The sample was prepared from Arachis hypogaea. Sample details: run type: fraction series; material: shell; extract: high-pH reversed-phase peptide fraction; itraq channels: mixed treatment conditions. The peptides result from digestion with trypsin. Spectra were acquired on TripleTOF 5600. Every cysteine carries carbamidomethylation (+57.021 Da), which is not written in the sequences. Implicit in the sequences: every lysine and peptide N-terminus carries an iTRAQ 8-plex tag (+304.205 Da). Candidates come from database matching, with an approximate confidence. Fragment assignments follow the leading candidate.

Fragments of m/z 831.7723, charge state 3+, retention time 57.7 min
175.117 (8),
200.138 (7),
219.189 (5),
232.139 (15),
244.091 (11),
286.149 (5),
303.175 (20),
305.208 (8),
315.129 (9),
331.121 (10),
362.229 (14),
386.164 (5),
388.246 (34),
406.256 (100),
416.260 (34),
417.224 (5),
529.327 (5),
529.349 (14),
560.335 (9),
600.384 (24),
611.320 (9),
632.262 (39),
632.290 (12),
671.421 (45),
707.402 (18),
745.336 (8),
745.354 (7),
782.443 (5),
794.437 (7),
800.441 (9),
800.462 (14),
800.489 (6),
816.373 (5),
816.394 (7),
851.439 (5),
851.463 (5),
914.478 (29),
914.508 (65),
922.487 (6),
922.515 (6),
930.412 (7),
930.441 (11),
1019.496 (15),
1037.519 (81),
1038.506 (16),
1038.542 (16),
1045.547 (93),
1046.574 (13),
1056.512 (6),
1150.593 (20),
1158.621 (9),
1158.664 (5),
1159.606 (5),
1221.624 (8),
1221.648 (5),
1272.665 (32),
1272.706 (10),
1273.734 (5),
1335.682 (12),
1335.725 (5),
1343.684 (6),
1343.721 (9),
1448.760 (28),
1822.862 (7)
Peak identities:
m/z 175.12: y1 +R
m/z 232.14: y2 +G
m/z 303.18: y3 +A
m/z 416.26: y4 +L
m/z 529.35: y5 +I
m/z 600.38: y6 +A
m/z 671.42: y7 +A
m/z 800.46: y8 +E
m/z 914.51: y9 +N
m/z 1045.55: y10 +M
m/z 1158.62: y11 +L
m/z 1272.67: y12 +N
m/z 1343.72: y13 +A
m/z 406.26: b1 +T
m/z 560.34: b3 +PG
m/z 707.40: b4 +F
m/z 794.44: b5 +S
m/z 851.46: b6 +G
m/z 922.49: b7 +A
m/z 1037.52: b8 +D
m/z 1150.59: b9 +L
m/z 1221.65: b10 +A
m/z 1335.68: b11 +N
m/z 1448.76: b12 +L
m/z 1822.86: b15 +MNE
m/z 286.15: y3-NH3
m/z 782.44: y8-H2O
m/z 1019.50: b8-H2O
m/z 244.09: internal NE
m/z 315.13: internal NEA
m/z 386.16: internal NEAA
Interpretation: TPGFSGADLANLMNEAAILAGR
Confidence: near certain, 99%
Modified residues: only the fixed ones
Precursor mass error: -2.0 ppm
Measured neutral mass: 2492.295 Da
Order not fixed by the main ion series: P2-G3